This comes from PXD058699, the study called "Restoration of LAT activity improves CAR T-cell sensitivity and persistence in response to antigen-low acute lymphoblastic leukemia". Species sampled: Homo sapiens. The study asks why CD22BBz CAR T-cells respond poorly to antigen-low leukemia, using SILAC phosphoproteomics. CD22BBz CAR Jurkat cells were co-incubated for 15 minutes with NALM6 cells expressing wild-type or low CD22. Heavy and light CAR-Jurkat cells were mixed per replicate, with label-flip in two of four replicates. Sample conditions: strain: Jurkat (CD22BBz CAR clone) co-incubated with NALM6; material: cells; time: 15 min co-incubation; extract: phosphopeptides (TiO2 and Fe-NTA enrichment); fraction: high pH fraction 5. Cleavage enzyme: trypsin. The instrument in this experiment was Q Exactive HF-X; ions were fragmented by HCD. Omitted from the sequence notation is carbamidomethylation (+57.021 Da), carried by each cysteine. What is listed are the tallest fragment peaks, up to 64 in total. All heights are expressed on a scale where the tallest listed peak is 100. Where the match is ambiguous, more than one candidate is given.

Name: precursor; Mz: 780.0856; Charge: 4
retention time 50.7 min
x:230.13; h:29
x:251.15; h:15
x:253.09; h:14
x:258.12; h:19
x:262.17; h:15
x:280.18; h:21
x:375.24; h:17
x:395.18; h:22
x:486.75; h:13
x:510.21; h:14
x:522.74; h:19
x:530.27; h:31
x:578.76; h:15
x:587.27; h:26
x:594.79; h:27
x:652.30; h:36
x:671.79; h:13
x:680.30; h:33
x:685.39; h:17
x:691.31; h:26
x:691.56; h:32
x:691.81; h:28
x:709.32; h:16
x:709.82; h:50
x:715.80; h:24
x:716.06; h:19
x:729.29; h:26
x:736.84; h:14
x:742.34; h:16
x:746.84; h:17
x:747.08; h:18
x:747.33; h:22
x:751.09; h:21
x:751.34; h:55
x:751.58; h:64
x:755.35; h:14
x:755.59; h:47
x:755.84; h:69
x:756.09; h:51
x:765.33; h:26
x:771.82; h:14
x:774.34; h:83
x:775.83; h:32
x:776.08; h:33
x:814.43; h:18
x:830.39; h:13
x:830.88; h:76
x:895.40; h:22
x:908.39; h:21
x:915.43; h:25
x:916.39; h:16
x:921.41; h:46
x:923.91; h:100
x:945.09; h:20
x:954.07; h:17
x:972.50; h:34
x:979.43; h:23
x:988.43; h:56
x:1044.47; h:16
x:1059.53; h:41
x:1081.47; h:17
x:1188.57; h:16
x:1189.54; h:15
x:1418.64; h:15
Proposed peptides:
1. WAHDK(+4)FS(ph)GEEGEIEDDESGTENR(+6)EEK(+4) (confidence 99%)
Mods: a SILAC label on K5, phosphorylation on S7, a heavy SILAC label on R23 and a SILAC label on K26 | Elemental formula: C119[13C]6H176[2H]8N35O56P | Monoisotopic mass: 3116.3067 Da | Mass error: +2.1 ppm | Matched intensity: 72% | Source protein: Thyroid hormone receptor-associated protein 3 (THRAP3, Q9Y2W1) | Location: 922-947 | Species: Homo sapiens | Neutral mass: 3116.313 Da | Order taken from the database: W1-A2, K5-S7, G8-E9, G19-T20, N22-E24, E25-K26
Peak assignments:
y2 280.18
y5 685.39
y6 814.43
y8 972.50
y8 2+ 486.75
y9 1059.53
y9 2+ 530.27
y10 1188.57
y10 2+ 594.79
y11 2+ 652.30
y12 1418.64
y12 2+ 709.82
y13 2+ 774.34
y14 2+ 830.88
y15 2+ 895.40
y16 2+ 923.91
y17 2+ 988.43
y19 2+ 1081.47
y23 3+ 908.39
y24 3+ 954.07
y24 4+ 715.80
b2 258.12
b3 395.18
b4 510.21
b12 2+ 729.29
y2-H2O 262.17
y13-H2O 2+ 765.33
y17-H2O 2+ 979.43
b8-H3PO4 915.43
b9-H3PO4 2+ 522.74
b10-H3PO4 2+ 587.27
b12-H3PO4 2+ 680.30
b13-H3PO4 2+ 736.84
b16-H3PO4 2+ 916.39
a2 230.13
precursor-H3PO4 4+ 755.59
precursor-NH3 4+ 775.83
internal HD 253.09
y24 4+ isotope 716.06
precursor-H3PO4 4+ isotope 755.84
precursor-H3PO4 4+ 2nd isotope 756.09
precursor-NH3 4+ isotope 776.08